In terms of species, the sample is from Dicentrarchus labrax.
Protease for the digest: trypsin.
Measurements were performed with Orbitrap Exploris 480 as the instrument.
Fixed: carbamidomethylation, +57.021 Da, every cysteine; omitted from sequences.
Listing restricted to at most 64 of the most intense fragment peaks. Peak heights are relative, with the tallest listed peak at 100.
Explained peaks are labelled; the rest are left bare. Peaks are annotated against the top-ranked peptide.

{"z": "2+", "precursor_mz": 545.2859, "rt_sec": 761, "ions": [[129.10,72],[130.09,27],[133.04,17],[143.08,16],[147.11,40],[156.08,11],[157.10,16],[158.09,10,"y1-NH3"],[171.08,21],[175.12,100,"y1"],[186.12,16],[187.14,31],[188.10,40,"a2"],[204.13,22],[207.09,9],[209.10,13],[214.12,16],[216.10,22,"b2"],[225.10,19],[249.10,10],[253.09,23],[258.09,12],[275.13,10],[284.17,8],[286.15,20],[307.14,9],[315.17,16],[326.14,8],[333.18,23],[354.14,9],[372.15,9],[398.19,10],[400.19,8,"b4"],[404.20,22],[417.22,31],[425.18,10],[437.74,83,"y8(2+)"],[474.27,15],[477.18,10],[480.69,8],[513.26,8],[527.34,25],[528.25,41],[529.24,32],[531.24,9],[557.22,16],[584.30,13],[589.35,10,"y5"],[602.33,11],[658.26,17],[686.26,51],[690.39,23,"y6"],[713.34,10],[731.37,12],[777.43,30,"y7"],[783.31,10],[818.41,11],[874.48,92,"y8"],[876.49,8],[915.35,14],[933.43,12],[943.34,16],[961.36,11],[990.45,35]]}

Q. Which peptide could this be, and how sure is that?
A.
- NTPSTATNKR (99%)
Likely also present: VGDSEQGQAAK/2 at m/z 545.26, with 147.11 -> y1; 157.10 -> b2; 731.37 -> y7; 818.41 -> y8; 933.43 -> y9; 990.45 -> y10